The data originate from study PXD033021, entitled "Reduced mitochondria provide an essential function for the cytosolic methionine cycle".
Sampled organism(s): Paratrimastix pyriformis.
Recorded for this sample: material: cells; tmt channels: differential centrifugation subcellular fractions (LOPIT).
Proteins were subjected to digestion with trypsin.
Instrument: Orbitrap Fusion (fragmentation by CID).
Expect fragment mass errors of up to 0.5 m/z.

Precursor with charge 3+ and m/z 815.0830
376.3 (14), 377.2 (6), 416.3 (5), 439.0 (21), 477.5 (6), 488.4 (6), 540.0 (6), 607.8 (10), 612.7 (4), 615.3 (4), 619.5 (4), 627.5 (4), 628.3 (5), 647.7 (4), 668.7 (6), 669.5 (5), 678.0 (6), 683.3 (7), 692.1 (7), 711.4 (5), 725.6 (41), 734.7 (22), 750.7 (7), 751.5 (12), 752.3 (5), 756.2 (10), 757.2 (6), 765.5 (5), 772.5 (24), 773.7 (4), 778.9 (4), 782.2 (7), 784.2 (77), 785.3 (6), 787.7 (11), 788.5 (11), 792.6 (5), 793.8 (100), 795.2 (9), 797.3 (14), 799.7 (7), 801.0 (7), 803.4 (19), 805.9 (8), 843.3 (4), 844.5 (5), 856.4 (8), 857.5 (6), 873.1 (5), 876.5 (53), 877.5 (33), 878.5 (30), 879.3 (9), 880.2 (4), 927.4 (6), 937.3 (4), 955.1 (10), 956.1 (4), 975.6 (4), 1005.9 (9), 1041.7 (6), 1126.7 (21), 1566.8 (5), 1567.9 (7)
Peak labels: [(376.3, "y1"), (628.3, "y3"), (756.2, "y4"), (615.3, "y8 2+"), (750.7, "y11 2+"), (797.3, "b4"), (607.8, "b8 2+"), (787.7, "b11 2+"), (844.5, "b12 2+"), (778.9, "b11-H2O 2+"), (757.2, "y4 isotope")]
Call: (tmt)-FIC(cam)M(ox)FGNVVM(ox)NIQHDK(tmt) (highly likely, 90%)
Calculated mass: 2442.2264 Da
Bond coverage: 7 of 15
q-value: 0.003
From protein: Pyruvate, phosphate dikinase (PPDK, A0SNX6)
Order not shown by the fragments: F1-M4, G6-V8, V9-N11, H14-D15